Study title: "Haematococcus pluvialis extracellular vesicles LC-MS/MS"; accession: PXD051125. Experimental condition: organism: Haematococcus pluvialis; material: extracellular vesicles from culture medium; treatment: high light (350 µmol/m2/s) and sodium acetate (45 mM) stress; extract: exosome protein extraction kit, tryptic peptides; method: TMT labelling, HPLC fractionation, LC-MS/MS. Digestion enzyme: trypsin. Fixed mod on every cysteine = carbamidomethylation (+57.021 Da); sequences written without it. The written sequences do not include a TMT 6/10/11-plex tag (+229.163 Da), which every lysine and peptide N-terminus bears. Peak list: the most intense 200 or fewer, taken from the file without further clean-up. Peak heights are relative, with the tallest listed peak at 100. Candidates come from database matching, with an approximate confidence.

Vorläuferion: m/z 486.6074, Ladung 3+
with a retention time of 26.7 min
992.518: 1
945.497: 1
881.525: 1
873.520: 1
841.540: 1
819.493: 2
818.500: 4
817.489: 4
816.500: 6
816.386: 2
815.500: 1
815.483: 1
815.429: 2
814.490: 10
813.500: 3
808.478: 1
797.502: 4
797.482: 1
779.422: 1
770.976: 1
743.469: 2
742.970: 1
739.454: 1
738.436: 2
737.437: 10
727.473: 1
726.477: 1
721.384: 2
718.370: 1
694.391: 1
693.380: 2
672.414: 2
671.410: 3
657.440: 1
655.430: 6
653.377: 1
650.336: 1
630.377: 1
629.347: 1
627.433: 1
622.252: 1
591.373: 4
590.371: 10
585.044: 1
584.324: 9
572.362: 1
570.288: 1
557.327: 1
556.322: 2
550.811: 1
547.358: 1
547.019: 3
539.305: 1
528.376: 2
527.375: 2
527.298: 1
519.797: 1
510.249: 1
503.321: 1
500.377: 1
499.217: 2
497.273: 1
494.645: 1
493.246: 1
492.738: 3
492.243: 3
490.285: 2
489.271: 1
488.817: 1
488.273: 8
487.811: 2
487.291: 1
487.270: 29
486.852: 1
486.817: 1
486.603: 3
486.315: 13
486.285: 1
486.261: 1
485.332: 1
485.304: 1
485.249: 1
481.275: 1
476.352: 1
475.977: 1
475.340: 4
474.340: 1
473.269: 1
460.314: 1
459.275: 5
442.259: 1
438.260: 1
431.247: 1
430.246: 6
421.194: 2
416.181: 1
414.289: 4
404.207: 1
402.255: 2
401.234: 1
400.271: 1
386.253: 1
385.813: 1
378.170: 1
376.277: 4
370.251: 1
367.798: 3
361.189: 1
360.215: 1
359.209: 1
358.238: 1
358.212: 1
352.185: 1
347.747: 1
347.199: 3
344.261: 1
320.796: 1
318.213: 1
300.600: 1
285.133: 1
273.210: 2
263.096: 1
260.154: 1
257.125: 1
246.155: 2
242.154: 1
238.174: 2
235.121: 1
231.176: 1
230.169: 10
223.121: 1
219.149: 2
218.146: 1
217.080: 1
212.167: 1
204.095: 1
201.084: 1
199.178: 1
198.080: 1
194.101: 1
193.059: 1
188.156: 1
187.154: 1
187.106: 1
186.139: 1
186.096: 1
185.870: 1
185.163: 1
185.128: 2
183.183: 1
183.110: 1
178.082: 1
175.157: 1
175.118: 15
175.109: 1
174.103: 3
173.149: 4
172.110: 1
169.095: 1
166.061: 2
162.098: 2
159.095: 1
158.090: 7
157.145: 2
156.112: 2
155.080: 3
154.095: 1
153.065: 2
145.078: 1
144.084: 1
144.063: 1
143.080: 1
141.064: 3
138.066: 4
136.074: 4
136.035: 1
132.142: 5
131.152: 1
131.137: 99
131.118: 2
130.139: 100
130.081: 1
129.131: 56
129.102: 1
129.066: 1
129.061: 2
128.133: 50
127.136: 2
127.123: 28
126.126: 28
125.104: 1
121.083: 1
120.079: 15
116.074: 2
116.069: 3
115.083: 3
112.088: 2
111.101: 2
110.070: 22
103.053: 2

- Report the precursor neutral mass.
  The neutral mass is 1456.800 Da, from (m/z − 1.00728) × 3.

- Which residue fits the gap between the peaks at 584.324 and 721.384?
  Taking the difference yields 137.060, in agreement with histidine (H), residue mass 137.059.

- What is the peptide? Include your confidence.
  EAGPHFDVK - 99%

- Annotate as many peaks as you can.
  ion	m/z
y1	376.28
y2	475.34
y2²⁺	238.17
y3	590.37
y4	737.44
b1	359.21
b2	430.25
b4	584.32
b5	721.38
b5²⁺	361.19
b7²⁺	492.24
y3-H2O	572.36
b5-H2O²⁺	352.19
a2	402.26
a3	459.28
imm H	110.07
imm F	120.08
intact tag	230.17
tag reporter	126.13
tag reporter	127.12
tag reporter	127.14
tag reporter	128.13
tag reporter	129.13
tag reporter	130.14
tag reporter	131.14
tag reporter	131.15
imm F M+1	121.08
tag reporter M+1	132.14
b2 M+1	431.25
y3 M+1	591.37
y4 M+1	738.44